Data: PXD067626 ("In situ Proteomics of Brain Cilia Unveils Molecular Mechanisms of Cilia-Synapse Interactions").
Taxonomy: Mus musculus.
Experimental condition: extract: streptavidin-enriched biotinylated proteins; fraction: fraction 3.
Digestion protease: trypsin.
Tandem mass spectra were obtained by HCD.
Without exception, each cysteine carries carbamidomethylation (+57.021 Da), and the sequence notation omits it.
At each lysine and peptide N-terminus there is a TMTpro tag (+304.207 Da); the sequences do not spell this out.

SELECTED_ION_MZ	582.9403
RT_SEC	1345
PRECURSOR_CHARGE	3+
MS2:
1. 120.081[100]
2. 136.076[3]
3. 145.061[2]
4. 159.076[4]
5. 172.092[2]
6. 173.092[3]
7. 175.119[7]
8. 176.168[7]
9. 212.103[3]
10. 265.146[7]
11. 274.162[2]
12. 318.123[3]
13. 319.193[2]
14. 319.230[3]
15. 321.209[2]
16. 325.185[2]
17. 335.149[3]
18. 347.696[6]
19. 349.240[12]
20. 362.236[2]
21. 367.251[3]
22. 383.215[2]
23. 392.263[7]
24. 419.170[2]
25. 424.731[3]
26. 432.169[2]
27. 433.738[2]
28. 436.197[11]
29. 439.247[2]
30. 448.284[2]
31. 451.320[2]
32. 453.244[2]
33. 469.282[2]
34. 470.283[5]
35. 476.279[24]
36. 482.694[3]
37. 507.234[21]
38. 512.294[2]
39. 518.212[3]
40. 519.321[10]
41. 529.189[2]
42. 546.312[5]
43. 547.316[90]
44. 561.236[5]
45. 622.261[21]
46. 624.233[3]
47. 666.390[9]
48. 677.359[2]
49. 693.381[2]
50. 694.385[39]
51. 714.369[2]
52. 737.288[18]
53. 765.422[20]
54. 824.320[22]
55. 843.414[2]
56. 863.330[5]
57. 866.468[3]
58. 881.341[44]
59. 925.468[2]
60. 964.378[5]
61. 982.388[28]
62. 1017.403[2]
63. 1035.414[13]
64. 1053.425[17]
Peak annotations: y1 at 175.119, y2 at 335.149, y3 at 436.197, y4 at 507.234, y5 at 622.261, y6 at 737.288, y7 at 824.320, y8 at 881.341, y9 at 982.388, y10 at 1053.425, b1 at 362.236, b2 at 476.279, b3 at 547.316, b4 at 694.385, b5 at 765.422, b6 at 866.468, y2-NH3 at 318.123, y3-NH3 at 419.170, y8-H2O at 863.330, y8-H2O(2+) at 432.169, y9-H2O at 964.378, y9-H2O(2+) at 482.694, y10-H2O at 1035.414, y10-H2O(2+) at 518.212, b4-NH3 at 677.359, a2 at 448.284, a3 at 519.321, a4 at 666.390, internal-GS at 145.061, internal-TG at 159.076, internal-AT at 173.092, immonium F at 120.081
Match: GNAFATGSDDATCR (near certain, 99%)
Modifications: only the fixed ones
Formula: C64[13C]7H112N20[15N]2O27S
Precursor mass error: +1.6 ppm
Explained intensity: 84%
Bonds covered: 13 of 13
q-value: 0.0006